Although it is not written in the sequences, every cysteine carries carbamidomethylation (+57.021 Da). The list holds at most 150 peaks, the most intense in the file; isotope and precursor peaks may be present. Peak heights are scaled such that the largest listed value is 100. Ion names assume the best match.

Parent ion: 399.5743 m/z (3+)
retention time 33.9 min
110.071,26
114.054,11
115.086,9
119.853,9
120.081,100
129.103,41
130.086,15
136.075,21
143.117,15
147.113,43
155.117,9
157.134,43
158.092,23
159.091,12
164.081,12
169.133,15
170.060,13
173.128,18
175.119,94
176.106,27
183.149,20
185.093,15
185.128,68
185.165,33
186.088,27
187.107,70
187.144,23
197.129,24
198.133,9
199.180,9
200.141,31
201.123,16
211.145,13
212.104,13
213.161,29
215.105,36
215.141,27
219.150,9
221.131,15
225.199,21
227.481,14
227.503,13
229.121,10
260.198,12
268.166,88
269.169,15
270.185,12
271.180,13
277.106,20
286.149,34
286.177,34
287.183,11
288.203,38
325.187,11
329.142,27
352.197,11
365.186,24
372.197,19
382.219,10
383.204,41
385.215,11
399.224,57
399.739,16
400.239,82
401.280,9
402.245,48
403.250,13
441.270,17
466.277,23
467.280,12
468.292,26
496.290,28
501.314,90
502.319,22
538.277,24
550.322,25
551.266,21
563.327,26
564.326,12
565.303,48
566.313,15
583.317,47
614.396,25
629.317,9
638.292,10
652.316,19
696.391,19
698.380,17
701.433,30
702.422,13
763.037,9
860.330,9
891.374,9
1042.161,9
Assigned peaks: y1-17 at 158.092; y1 at 175.119; y2-17 at 271.180; b2 at 286.149; y2 at 288.203; b3 at 383.204; y3-17 at 385.215; y3 at 402.245; y3 isotope at 403.250; a4 at 468.292; b4 at 496.290; y4 at 501.314; y4 isotope at 502.319; b5-18 at 565.303; b5 at 583.317; y5 at 614.396; y6 at 701.433
Likeliest peptide: REPLSLVNLR (confident, 99%)
Chemical formula: C52H93N17O15
Monoisotopic mass: 1195.7037 Da
Intensity explained: 27%
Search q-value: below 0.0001
Observed mass: 1195.701 Da
Residues the ladder does not order: R1-E2

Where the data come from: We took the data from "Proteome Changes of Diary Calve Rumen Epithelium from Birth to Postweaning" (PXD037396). This sample is of Bos taurus origin. Experimental condition: strain: Holstein; material: rumen epithelium. Proteins were digested with trypsin. Which instrument and fragmentation? Q Exactive HF and HCD.